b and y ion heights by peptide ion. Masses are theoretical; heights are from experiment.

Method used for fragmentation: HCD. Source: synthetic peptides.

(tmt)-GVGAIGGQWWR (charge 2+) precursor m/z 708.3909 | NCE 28
175.12 100 y1
287.19 47 b1
361.20 15 y2
386.26 94 b2
443.28 25 b3
514.32 57 b4
547.28 11 y3
627.40 74 b5
675.34 6 y4
684.42 26 b6
732.36 10 y5
741.45 20 b7
789.38 55 y6
869.50 70 b8
902.46 24 y7
973.50 10 y8
1030.52 62 y9
1055.58 58 b9
1129.59 18 y10
1241.66 27 b10

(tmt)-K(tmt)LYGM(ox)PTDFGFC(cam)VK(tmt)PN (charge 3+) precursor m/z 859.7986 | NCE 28
230.11 41 y2
294.22 4 b1++
350.76 6 b2++
423.74 3 y5++
432.29 17 b3++
460.80 12 b4++
497.27 3 y6++
534.32 54 b5++
582.85 3 b6++
587.37 35 y3
599.32 4 y8++
633.37 25 b7++
686.44 19 y4
690.88 100 b8++
700.51 4 b2
755.88 26 y11++
764.42 49 b9++
792.93 30 b10++
846.47 39 y5
863.58 6 b3
866.46 26 b11++
920.60 6 b4
946.48 16 b12++
993.54 14 y6
996.01 9 b13++
1050.56 32 y7
1067.63 17 b5
1174.64 12 b14++
1197.63 23 y8
1312.66 7 y9
1380.76 4 b8
1510.76 7 y11

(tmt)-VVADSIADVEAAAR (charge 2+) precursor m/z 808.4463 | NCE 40
175.12 62 y1
246.16 10 y2
317.19 9 y3
329.24 100 b1
388.23 56 y4
428.31 43 b2
499.34 15 b3
517.27 8 y5
614.37 40 b4
616.34 81 y6
701.40 31 b5
731.37 6 y7
802.41 6 y8
814.49 8 b6
885.52 5 b7
915.49 3 y9
1000.55 24 b8
1002.52 30 y10
1099.62 2 b9
1117.55 5 y11
1188.59 8 y12
1228.66 1 b10
1287.65 8 y13

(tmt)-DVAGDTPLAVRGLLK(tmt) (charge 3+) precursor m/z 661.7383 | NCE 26
345.20 4 b1
376.28 4 y1
648.93 100 y10++
659.47 4 y4
687.35 48 b5
770.47 9 y13++
820.01 9 y14++

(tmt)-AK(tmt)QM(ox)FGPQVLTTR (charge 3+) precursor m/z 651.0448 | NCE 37
175.12 100 y1
276.17 19 y2
301.21 29 b1
329.74 33 b2++
377.21 24 y3
393.77 76 b3++
407.74 10 y7++
467.28 33 b4++
490.30 38 y4
540.82 24 b5++
569.33 43 b6++
589.37 33 y5
658.47 10 b2
681.88 62 b8++
717.43 29 y6
731.42 33 b9++
786.52 10 b3
787.96 10 b10++
814.48 62 y7
825.96 5 y12++
871.50 81 y8
1018.57 48 y9

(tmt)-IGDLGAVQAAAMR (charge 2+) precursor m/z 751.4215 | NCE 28
175.12 24 y1
306.16 3 y2
343.25 41 b1
377.20 2 y3
400.28 7 b2
448.23 3 y4
515.30 100 b3
519.27 3 y5
628.39 12 b4
647.33 4 y6
685.41 8 b5
746.40 7 y7
756.45 15 b6
817.43 4 y8
855.51 11 b7
874.46 16 y9
983.57 6 b8
987.54 65 y10
1054.61 5 b9
1102.57 3 y11
1125.65 6 b10
1159.59 21 y12
1196.68 6 b11
1327.72 4 b12

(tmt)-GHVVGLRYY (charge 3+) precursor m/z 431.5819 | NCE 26
182.08 1 y1
212.63 14 b2++
262.16 16 b3++
287.19 3 b1
311.70 4 b4++
340.21 2 b5++
385.71 2 y6++
424.25 100 b2
474.80 1 b7++
501.25 2 y3
523.32 23 b3
614.33 4 y4
671.35 73 y5
770.42 43 y6
869.49 3 y7

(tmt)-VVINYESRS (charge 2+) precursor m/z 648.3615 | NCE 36
106.05 5 y1
262.15 25 y2
329.24 80 b1
349.18 100 y3
428.31 74 b2
541.39 39 b3
595.84 28 b8++
641.29 9 y5
655.43 65 b4
755.33 17 y6
818.50 30 b5
868.42 24 y7
947.54 39 b6
967.48 55 y8
1034.57 11 b7